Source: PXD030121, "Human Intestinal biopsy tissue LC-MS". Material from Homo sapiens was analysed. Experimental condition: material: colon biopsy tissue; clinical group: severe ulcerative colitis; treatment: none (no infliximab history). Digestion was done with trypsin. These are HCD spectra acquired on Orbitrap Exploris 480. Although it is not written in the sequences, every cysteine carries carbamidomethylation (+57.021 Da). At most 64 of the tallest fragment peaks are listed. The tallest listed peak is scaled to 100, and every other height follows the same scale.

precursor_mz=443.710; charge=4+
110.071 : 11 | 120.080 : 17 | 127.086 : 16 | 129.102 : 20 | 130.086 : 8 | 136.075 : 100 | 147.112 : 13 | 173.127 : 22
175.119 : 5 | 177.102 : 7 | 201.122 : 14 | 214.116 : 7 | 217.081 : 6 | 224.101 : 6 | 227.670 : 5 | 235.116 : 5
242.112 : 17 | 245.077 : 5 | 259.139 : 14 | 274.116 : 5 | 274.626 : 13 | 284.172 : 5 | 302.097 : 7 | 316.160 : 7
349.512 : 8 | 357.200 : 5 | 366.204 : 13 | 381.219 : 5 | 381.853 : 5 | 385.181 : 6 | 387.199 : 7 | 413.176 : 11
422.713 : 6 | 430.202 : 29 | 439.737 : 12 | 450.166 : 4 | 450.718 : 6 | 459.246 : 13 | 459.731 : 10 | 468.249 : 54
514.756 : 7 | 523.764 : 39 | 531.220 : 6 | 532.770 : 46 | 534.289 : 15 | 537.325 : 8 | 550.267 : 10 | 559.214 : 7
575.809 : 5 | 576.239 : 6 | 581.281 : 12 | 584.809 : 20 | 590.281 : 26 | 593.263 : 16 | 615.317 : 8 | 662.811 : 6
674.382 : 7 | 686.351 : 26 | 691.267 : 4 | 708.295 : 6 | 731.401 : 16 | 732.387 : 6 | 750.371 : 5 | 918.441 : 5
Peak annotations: 110.071 imm(H), 120.080 imm(F), 129.102 y1-H2O, 130.086 y1-NH3, 136.075 imm(Y), 147.112 y1, 217.081 DE-CO internal, 235.116 PH internal, 242.112 b2-NH3, 245.077 DE internal, 259.139 b2, 284.172 y2, 302.097 DEG internal, 316.160 b3, 366.204 y6^2+, 381.219 y3, 413.176 b4-NH3, 430.202 b4, 439.737 y7^2+, 459.731 y8-NH3^2+, 468.249 y8^2+, 523.764 y9-H2O^2+, 532.770 y9^2+, 537.325 y4, 576.239 b5-NH3, 581.281 y10-H2O^2+, 590.281 y10^2+, 593.263 b5, 662.811 y11-H2O^2+, 674.382 y5, 691.267 b6-NH3, 708.295 b6, 731.401 y6
Leading candidate: (carb)-SKGNYDEGFGHRPHK
Chance of being right: 50%
Close rivals: SK(carb)GNYDEGFGHRPHK (confidence 35%)
Positional isomers that this scan does not fully resolve.
Protein match: LIM domain and actin-binding protein 1 (LIMA1, Q9UHB6)